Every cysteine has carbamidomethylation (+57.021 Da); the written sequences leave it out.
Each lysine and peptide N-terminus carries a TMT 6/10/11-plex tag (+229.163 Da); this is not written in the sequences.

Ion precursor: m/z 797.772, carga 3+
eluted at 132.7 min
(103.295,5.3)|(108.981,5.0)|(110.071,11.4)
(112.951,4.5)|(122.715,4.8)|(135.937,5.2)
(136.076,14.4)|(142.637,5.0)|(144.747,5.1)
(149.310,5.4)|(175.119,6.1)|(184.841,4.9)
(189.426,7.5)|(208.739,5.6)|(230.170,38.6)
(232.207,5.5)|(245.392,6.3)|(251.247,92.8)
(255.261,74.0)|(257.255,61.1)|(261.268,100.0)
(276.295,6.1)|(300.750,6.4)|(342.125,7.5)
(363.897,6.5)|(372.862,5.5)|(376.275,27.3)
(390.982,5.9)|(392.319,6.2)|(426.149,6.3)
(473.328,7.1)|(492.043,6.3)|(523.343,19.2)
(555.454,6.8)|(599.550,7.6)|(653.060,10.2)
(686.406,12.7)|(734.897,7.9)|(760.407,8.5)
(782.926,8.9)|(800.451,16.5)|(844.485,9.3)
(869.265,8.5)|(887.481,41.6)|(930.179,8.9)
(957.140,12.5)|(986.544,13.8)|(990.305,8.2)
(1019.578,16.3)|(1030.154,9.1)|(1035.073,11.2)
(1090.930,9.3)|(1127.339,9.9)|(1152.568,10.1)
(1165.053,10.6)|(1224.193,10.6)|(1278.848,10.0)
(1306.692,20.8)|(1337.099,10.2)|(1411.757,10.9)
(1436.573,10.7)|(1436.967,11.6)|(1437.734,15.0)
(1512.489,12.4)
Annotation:
| m/z | ion |
|---|---|
| 376.275 | y1 +K |
| 523.343 | y2 +F |
| 686.406 | y3 +Y |
| 800.451 | y4 +N |
| 887.481 | y5 +S |
| 986.544 | y6 +V |
| 1019.578 | b5 |
| 1306.692 | b8 +ATD |
| 136.076 | imm(Y) |
| 230.170 | intact tag |
Rank 1: TKSEDATDVVSNYFK (very high, 99%)
Elemental formula: C98[13C]12H174N21[15N]3O34; Monoisotopic mass: 2390.2938 Da; Matched intensity: 23%; Backbone bonds with an ion: 8 of 14; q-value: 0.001; Neutral mass: 2390.294 Da; Order not fixed by the main ion series: T1-D5, A6-D8

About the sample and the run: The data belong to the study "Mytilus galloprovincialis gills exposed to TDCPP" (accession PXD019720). organism=Mytilus galloprovincialis. Sample details: run type: fraction series; material: gills; mixed conditions: control, solvent control (acetone) and TDCPP 10 µg/L at 7 and 28 days; extract: high pH reversed-phase peptide fraction; fraction: fraction 5. Protein digestion was performed with trypsin. The instrument used was LTQ Orbitrap Elite.